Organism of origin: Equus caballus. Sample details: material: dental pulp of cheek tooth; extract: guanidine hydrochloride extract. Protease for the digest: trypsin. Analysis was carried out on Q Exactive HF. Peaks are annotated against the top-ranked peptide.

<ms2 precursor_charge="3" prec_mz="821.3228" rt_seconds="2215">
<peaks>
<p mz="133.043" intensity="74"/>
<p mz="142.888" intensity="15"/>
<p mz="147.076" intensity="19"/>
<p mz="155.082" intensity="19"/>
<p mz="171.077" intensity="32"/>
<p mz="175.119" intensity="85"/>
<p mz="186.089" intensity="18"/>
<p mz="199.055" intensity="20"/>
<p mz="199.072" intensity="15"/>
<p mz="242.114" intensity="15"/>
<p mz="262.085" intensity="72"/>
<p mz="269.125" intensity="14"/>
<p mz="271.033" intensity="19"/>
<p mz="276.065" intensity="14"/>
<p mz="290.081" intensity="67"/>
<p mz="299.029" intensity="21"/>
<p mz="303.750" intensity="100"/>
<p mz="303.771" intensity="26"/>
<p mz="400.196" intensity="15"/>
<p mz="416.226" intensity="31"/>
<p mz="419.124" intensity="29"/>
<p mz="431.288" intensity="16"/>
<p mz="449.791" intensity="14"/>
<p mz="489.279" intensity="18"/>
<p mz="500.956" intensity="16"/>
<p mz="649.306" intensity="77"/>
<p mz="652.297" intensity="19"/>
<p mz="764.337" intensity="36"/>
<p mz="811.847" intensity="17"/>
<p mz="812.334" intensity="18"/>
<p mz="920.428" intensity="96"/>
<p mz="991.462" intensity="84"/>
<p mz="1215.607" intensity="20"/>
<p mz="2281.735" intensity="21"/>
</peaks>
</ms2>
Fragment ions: 175.12: y1, 489.28: y4, 649.31: y5, 764.34: y6, 920.43: y8, 991.46: y9, 290.08: b2, 419.12: b3, 133.04: a1, 262.09: a2, 186.09: int(GQ), 276.07: int(C(cam)D)
Proposed sequence: C(cam)EEGQC(cam)VC(cam)DEGFAGVDC(cam)GEKR
Assignment confidence: very likely, 90%
Also possible: n/a
Molecular formula: C95H148N30O39S4; Monoisotopic mass: 2460.9403 Da; Mass error: +2.6 ppm; Intensity explained: 57%; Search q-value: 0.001; Residues the ladder does not order: C1-E2, G4-F12, G14-V15, G18-K20